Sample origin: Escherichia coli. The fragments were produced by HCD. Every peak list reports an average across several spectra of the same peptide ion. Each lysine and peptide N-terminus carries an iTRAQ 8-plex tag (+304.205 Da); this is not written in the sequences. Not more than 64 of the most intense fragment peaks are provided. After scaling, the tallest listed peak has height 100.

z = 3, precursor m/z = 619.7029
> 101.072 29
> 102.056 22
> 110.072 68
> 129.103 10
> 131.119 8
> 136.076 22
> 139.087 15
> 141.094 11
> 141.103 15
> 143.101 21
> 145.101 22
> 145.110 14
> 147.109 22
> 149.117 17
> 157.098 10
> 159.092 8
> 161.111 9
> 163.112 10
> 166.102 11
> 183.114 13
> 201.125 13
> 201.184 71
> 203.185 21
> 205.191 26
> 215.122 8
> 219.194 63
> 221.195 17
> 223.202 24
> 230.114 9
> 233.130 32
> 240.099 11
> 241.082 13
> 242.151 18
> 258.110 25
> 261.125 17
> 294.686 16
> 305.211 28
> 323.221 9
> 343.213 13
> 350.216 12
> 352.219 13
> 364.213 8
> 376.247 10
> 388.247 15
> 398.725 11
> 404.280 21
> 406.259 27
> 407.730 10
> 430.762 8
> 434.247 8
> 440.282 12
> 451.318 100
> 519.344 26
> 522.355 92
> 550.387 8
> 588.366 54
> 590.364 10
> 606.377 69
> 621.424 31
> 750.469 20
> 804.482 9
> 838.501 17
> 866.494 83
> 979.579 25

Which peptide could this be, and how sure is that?
1) TLSPYLQEVAK: 0.99

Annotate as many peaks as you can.
101.072 (Imm-Q), 102.056 (Imm-E), 136.076 (Imm-Y), 305.211 (whole tag), 406.259 (b1), 430.762 (y5-H2O 2+), 451.318 (y1), 519.344 (b2), 522.355 (y2), 588.366 (b3-H2O), 606.377 (b3), 621.424 (y3), 750.469 (y4), 838.501 (a5), 866.494 (b5), 979.579 (b6)

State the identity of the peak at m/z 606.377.
Peak at m/z 606.377, assigned b3: the first 3 residues (TLS), charge 1+.

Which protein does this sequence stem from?
Peptide chain release factor RF3 (prfC, P0A7I4), residues 2 to 12.

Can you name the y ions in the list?
y1, y2, y3 and y4.